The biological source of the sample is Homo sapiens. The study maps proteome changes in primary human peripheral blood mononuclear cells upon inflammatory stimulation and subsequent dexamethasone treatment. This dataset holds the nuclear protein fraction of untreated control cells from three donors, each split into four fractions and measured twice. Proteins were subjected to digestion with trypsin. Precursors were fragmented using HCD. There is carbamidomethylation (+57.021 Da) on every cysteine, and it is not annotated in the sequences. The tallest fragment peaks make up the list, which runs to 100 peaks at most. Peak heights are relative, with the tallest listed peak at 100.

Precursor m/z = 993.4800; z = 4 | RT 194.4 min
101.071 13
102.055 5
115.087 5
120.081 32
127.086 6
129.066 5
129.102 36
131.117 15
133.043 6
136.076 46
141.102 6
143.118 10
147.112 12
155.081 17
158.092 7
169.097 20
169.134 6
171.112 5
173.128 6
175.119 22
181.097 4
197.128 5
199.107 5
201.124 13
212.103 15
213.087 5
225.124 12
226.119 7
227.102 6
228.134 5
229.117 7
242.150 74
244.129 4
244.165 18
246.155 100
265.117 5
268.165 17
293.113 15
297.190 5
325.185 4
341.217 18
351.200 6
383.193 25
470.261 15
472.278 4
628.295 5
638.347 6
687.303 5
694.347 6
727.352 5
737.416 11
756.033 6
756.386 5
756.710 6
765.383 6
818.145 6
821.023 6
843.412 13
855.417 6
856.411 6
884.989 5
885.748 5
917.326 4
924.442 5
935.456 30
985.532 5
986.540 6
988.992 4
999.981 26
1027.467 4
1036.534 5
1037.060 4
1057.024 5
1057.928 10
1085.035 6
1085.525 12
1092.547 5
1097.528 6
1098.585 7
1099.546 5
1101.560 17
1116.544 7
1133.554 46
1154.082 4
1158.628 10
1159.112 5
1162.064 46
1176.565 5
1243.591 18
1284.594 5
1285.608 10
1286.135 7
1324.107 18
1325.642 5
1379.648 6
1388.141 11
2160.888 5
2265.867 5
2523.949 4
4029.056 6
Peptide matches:
1) LQVEPAVDTSGVQCYGPGIEGQGVFREATTEFSVDAR via the M+1 peak - highly likely, 85%
Formula: C171H265N47O60S | Calculated mass: 3968.8851 Da | Precursor neutral mass: 3969.891 Da (M+1 peak) | Residues whose order the peaks leave open: L1-Q2, P5-A6, D8-G11, V12-C14, G18-I19, G21-T29, T30-E31, F32-V34
Peak identities: 101.071 Q immonium, 102.055 E immonium, 120.081 F immonium, 127.086 GP-28 internal, 133.043 C(cam) immonium, 136.076 Y immonium, 141.102 PA-28 internal, 143.118 AV-28 internal, 155.081 GP internal, 158.092 y1-17, 169.097 PA internal, 171.112 AV internal, 175.119 y1, 181.097 y3^2+, 199.107 EP-28 internal, 201.124 VE-28 internal, 212.103 GPG internal, 225.124 b2-17, 226.119 SGV-18 internal, 227.102 EP internal, 228.134 QV internal, 229.117 VE internal, 242.150 b2, 244.129 SGV internal, 246.155 y2, 268.165 PAV internal, 325.185 GPGI internal, 341.217 b3, 383.193 PAVD internal, 470.261 b4, 638.347 b6, 694.347 y6, 737.416 b7, 756.033 y21^3+, 924.442 y8, 935.456 y17^2+, 999.981 y18^2+, 1085.035 y20^2+, 1097.528 b11, 1133.554 y21^2+, 1162.064 y22^2+, 1243.591 y23^2+